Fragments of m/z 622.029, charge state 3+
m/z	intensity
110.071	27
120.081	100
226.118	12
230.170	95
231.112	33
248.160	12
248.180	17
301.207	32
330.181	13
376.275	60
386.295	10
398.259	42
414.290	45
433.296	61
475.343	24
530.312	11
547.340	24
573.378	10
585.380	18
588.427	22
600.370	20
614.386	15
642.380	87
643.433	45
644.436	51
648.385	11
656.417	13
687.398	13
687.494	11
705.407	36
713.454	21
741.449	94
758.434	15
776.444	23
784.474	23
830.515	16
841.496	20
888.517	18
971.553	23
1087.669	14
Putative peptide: [TMT6plex]-PAPFVFTVAGTNGK[TMT6plex]
Reliability: 0.99
PTMs: a TMT 6/10/11-plex tag on the N-terminus and a TMT 6/10/11-plex tag on K14; Molecular formula: C82[13C]8H140N18[15N]2O22; Monoisotopic mass: 1863.0660 Da; Intensity explained: 61%; Cleavages seen: 10 of 13; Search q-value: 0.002
Marked peaks: y1 = 376.275, y2 = 433.296, y3 = 547.340, y4 = 648.385, y5 = 705.407, y6 = 776.444, b2 = 398.259, b4 = 642.380, b5 = 741.449, b6 = 888.517, y3-NH3 = 530.312, y5-H2O = 687.398, y6-H2O = 758.434, b7-H2O = 971.553, a4 = 614.386, a5 = 713.454, imm F = 120.081, cleaved tag = 230.170

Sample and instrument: The proteins were cleaved with trypsin.